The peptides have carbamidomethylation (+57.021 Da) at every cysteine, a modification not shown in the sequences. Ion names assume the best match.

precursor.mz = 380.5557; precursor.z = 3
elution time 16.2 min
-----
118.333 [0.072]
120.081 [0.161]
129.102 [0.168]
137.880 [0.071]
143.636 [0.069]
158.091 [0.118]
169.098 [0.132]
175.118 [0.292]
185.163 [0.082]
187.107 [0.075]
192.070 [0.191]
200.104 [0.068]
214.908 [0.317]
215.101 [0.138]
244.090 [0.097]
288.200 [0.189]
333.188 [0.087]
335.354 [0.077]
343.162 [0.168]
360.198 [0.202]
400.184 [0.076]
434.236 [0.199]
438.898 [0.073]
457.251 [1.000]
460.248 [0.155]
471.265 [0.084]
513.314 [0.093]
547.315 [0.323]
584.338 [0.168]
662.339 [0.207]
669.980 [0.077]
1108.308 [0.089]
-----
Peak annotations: y1 at 175.118 | y3 at 360.198 | y4 at 457.251 | b6 at 584.338 | y1-NH3 at 158.091 | internal DAGV at 343.162
Plausible peptides:
1. LKDAGVVPNAR (confidence 90%)
Elemental formula: C49H86N16O15; Monoisotopic mass: 1138.6459 Da; Intensity explained: 37%; From protein: Iron-dependent repressor IdeR (ideR, P9WMH1); Position in protein: 184-194; Protein's organism: Mycobacterium tuberculosis; Measured neutral mass: 1138.645 Da; Stretches of unproven order: L1-V6, N9-A10

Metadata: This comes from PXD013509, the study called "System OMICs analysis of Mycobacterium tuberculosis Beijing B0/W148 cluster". The sample is from Mycobacterium tuberculosis. Recorded for this sample: material: cells; medium: Middlebrook 7H9 with OADC; extract: whole-cell lysate, in-gel trypsin digest. Proteins were cut into peptides with trypsin. Measured on Q Exactive.